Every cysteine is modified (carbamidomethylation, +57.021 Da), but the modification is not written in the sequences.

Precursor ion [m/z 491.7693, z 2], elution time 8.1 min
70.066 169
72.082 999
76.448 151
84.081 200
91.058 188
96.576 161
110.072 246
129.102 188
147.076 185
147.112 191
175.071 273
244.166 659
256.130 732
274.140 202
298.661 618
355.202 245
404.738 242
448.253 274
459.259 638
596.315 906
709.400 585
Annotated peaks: 72.082 -> imm V; 596.315 -> y5; 256.130 -> b3-H2O; 244.166 -> y2; 459.259 -> y4; 298.661 -> y5++; 709.400 -> y6; 448.253 -> y8++; 175.071 -> b2; 110.072 -> imm H; 355.202 -> y6++; 404.738 -> y7++; 274.140 -> b3; 84.081 -> imm K-NH3; 147.112 -> y1; 129.102 -> y1-H2O; 147.076 -> a2; 70.066 -> imm P
Match: SSVLHSQPK
How sure: 99%
Chemical formula: C42H71N13O14 | Theoretical neutral mass: 981.5243 Da | Precursor mass error: -0.3 ppm | Matched intensity: 94% | Bond coverage: 7 of 8 | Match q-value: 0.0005

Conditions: The protease used was trypsin. Analysis was carried out on Q Exactive HF.